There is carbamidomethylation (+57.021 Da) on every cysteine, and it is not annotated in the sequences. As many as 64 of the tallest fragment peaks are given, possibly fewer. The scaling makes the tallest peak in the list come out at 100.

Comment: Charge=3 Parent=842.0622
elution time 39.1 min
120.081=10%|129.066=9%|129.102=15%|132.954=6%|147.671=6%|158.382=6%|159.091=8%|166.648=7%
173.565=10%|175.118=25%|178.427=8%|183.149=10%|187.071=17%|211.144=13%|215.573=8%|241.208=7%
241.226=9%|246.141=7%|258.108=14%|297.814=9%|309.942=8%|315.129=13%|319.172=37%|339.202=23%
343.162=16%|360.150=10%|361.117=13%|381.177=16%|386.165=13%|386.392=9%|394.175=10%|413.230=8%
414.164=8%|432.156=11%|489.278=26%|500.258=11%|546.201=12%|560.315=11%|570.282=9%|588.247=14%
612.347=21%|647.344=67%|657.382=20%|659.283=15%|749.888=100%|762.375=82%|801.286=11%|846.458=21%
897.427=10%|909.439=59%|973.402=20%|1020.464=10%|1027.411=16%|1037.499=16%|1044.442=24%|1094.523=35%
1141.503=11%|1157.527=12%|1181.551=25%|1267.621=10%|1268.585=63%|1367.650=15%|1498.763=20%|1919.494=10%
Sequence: INDMNAQADALVSSGQFDSAGIGSR
Confidence in the match: 99%
Modifications: none; Chemical formula: C103H166N32O40S; Calculated mass: 2523.1660 Da; Mass error: -0.5 ppm; Backbone bonds with an ion: 17 of 24; Observed mass: 2523.165 Da
Peak assignments: 175.118 y1 | 319.172 y3 | 489.278 y5 | 560.315 y6 | 647.344 y7 | 762.375 y8 | 909.439 y9 | 1037.499 y10 | 1094.523 y11 | 1181.551 y12 | 1268.585 y13 | 1367.650 y14 | 343.162 b3 | 588.247 b5 | 659.283 b6 | 973.402 b9 | 1044.442 b10 | 1157.527 b11 | 1020.464 y10-NH3 | 1027.411 b10-NH3 | 129.066 internal-AG | 187.071 internal-AD | 258.108 internal-ADA | 315.129 internal-QAD | 360.150 internal-SSGQ | 361.117 internal-NDM | 386.165 internal-AQAD | 432.156 internal-DMNA | 120.081 imm(F)

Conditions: The enzyme used for digestion was trypsin. The instrument in this experiment was Orbitrap Fusion.